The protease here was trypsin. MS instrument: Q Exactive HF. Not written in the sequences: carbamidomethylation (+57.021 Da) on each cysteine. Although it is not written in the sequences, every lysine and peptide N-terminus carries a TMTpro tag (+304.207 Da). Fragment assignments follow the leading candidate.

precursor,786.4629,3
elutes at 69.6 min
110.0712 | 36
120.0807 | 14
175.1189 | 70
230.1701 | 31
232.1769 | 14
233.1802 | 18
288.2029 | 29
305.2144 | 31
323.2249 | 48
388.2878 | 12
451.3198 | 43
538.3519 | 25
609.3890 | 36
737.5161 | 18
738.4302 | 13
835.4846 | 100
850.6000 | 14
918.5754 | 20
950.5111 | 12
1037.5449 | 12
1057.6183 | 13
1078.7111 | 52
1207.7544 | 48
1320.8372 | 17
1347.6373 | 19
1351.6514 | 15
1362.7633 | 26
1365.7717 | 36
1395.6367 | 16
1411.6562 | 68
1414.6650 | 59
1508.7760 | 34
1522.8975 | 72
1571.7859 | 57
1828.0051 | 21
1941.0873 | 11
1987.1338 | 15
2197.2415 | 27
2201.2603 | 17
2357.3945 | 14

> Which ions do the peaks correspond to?
mz,ion
835.4846,y5
1522.8975,b8
1078.7111,b4
1207.7544,b5
451.3198,y1
609.3890,y3
305.2144,whole tag
538.3519,y2
737.5161,b1
1320.8372,b6
850.6000,b2
738.4302,y4
1037.5449,y7
950.5111,y6

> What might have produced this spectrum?
KLLDELSDPEASK
Match confidence: 99%

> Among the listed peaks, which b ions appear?
b1, b2, b4, b5, b6 and b8.

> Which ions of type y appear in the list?
y1, y2, y3, y4, y5, y6 and y7.

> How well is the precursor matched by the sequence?
Against the calculated m/z of 786.4630, the error is -0.1 ppm.

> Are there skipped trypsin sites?
n = 1; after K1.